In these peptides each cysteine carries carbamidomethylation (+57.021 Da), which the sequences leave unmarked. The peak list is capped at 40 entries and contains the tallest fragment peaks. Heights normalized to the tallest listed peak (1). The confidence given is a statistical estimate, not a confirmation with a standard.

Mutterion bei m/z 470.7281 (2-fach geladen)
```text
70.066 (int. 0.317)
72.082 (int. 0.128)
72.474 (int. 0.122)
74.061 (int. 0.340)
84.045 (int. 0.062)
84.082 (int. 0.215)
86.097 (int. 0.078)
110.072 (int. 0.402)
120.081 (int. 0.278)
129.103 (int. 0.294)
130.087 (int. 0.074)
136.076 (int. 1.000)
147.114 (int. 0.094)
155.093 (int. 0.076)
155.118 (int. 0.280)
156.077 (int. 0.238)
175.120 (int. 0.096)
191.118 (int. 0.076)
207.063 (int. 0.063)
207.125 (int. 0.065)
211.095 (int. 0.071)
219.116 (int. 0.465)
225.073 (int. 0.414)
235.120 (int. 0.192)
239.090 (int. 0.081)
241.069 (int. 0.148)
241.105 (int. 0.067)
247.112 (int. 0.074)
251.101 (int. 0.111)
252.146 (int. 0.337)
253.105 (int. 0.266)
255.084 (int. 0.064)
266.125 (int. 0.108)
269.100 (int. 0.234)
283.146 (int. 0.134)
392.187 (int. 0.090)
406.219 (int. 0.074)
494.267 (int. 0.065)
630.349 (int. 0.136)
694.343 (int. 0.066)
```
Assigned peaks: 72.082: Imm-V | 74.061: Imm-T | 84.045: Imm-E-H2O | 84.082: Imm-K-NH3 | 129.103: y1-H2O | 130.087: y1-NH3 | 147.114: y1 | 219.116: a2 | 247.112: b2 | 494.267: y4 | 630.349: y6-CH4SO | 694.343: y6
Plausible peptides: {"M[Oxidation]VAETM[Oxidation]VK": "90%"}
PTMs: oxidation on M1 and oxidation on M6 | Formula: C38H69N9O14S2 | Calculated monoisotopic mass: 939.4405 Da | Mass error: +1.2 ppm | Share of listed intensity explained: 27% | Cleavages seen: 3 of 7 | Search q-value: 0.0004 | Protein match: Penicillin-binding protein activator LpoB (NITMOv2_3177, A0A0K2GF46) | Species: Nitrospira moscoviensis | Neutral mass: 939.442 Da | Residues whose order the peaks leave open: M1-V2, A3-E4, T5-V7

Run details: The sample originates from Nitrospira moscoviensis. Deep discovery proteomics of the nitrite-oxidizing bacterium Nitrospira moscoviensis grown on nitrite in a membrane bioreactor, to confirm expression of a genome-scale metabolic model. A soluble/whole-cell protein digest was split into 8 high pH reversed-phase fractions, and a membrane protein fraction was digested with five protease schemes; each was injected in duplicate. Recorded for this sample: strain: M-1; genome: NZ_CP011801.1; material: cells; medium: NOB mineral salts medium with nitrite; setting: membrane bioreactor, steady state; extract: membrane protein fraction (DDM solubilised). Protease: trypsin. Instrument | Q Exactive.